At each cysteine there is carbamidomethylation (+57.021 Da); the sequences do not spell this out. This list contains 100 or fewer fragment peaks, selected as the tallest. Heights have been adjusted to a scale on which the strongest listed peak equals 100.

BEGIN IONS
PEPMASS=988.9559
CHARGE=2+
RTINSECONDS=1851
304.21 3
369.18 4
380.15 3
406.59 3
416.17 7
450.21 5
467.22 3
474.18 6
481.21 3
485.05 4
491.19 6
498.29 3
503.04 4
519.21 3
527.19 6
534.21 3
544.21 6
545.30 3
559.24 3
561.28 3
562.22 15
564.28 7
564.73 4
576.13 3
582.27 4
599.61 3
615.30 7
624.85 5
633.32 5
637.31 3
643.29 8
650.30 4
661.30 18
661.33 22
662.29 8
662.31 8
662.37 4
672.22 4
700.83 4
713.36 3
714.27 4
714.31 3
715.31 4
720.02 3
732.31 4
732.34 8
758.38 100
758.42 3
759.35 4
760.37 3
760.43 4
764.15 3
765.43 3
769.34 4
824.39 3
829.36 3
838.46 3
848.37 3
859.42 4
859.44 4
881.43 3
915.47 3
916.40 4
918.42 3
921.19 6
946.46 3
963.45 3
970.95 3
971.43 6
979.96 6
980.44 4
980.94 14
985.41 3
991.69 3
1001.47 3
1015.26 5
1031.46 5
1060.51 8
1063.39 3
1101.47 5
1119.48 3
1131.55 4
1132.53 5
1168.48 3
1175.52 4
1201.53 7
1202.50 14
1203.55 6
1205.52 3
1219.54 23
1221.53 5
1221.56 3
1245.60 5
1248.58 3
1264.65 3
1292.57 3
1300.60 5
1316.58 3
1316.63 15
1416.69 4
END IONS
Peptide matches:
1. SMSQGAVANANSTPPPYER [99%]
Precursor error: -4.3 ppm
Backbone bonds with an ion: 12 of 18
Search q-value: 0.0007
Taxon: Homo sapiens
Neutral mass: 1975.897 Da
Cleavage: one end was not made by the enzyme
What each peak is: {"758.38": "y6", "1219.54": "b13", "661.33": "y5", "661.30": "b7", "1316.63": "y12", "562.22": "b6", "1202.50": "b13-17", "1060.51": "y9", "732.34": "b8", "643.29": "b7-18", "416.17": "b4-18", "564.28": "y4", "1201.53": "b13-18", "979.96": "prec-18^2+", "544.21": "b6-18", "491.19": "b5", "1031.46": "b11", "1101.47": "b12-17", "1245.60": "y11", "859.44": "y7", "1131.55": "y10", "980.44": "prec-17^2+", "650.30": "y12-17^2+", "715.31": "b8-17", "829.36": "b9-17", "946.46": "y8", "714.31": "b8-18", "467.22": "y3", "1316.58": "b14"}

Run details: Sampled organism(s): Homo sapiens. Digestion was done with trypsin.